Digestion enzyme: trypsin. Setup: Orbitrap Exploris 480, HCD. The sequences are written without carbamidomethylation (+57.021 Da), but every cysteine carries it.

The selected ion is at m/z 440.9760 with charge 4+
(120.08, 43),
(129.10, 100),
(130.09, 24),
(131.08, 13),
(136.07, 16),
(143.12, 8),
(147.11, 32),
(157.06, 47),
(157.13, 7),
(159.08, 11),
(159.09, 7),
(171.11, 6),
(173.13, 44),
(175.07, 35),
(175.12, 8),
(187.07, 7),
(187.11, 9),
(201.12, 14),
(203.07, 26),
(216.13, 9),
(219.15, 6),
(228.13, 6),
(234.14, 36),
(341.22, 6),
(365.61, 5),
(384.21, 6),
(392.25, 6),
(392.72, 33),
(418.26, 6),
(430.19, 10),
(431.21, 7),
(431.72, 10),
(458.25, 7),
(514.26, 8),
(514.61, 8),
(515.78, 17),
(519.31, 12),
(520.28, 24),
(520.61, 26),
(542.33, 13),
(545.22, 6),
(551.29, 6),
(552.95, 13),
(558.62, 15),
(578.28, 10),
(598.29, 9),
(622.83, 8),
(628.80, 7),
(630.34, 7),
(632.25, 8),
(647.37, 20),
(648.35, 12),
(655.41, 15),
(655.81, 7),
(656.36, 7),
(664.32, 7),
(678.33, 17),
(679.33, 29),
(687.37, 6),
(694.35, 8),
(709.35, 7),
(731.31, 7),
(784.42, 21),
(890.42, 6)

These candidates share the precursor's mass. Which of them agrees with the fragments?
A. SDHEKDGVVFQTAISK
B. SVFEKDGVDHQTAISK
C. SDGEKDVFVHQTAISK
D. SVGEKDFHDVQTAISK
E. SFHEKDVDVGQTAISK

Candidate C: SDGEKDVFVHQTAISK.

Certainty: 0.99
Annotation:
y1 +K 147.11
y2 +S 234.14
y4 +AI 418.26
y5 +T 519.31
y6 +Q 647.37
y7 +H 784.42
y7++ 392.72
y9++ +FV 515.78
y11++ +DV 622.83
y12+++ +K 458.25
y14+++ +GE 520.28
y15+++ +D 558.62
b2 +SD 203.07
b6 632.25
b7 +V 731.31
y1-H2O 129.10
y1-NH3 130.09
y2-H2O 216.13
y4-NH3++ 201.12
y6-NH3 630.34
y7-NH3++ 384.21
a2 175.07
internal GE-CO 159.08
internal GE 187.07
internal DGEK 430.19
imm(F) 120.08
y14+++ M+1 520.61